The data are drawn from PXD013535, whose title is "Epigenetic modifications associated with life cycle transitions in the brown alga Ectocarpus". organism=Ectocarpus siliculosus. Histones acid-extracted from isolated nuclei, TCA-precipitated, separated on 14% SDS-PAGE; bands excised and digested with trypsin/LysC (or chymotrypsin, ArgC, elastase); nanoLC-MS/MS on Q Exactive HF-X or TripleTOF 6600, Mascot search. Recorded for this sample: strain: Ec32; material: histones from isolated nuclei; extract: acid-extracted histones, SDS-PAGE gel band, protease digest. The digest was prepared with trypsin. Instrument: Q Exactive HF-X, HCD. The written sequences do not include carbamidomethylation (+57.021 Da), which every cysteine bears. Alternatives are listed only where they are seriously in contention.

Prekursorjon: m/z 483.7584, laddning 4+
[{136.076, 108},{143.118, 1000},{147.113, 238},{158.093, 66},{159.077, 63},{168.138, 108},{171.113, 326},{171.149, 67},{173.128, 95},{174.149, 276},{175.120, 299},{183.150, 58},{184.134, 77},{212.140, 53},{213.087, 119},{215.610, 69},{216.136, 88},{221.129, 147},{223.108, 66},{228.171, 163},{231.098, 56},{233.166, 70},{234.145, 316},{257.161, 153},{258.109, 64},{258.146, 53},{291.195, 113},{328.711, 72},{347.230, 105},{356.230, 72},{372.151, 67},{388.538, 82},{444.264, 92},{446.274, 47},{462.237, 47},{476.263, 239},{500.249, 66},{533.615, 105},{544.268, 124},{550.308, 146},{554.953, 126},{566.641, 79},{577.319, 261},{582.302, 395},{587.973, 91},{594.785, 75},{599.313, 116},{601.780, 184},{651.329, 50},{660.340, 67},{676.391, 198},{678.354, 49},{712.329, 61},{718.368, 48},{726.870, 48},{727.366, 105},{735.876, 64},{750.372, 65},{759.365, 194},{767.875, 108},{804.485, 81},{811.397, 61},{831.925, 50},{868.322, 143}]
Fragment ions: y1 at 147.113 | y2 at 234.145 | y3 at 347.230 | y5 at 577.319 | y6 at 676.391 | y7 at 804.485 | y10++ at 582.302 | y10+++ at 388.538 | y13++ at 767.875 | y14++ at 831.925 | y14+++ at 554.953 | y15+++ at 587.973 | b2 at 171.113 | b12++ at 678.354 | y2-H2O at 216.136 | y10-CH4SO++ at 550.308 | y13-CH4SO++ at 735.876 | y13-NH3++ at 759.365 | a2 at 143.118 | int. PD at 213.087 | int. VK at 228.171 | int. TE at 231.098 | int. KQ at 257.161 | int. QE at 258.109 | int. VKQ at 356.230 | int. QEN at 372.151 | int. KQEN at 500.249
Candidate peptides:
#1 AVVKQENPDM[Oxidation]KVTEISK - high
Elemental formula: C82H142N22O29S
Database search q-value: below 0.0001
Protein: ATHMG (ARABIDOPSIS THALIANA HIGH MOBILITY GROUP) transcription factor (Esi_0159_0039, D7FLE3)
Protein positions: 9-25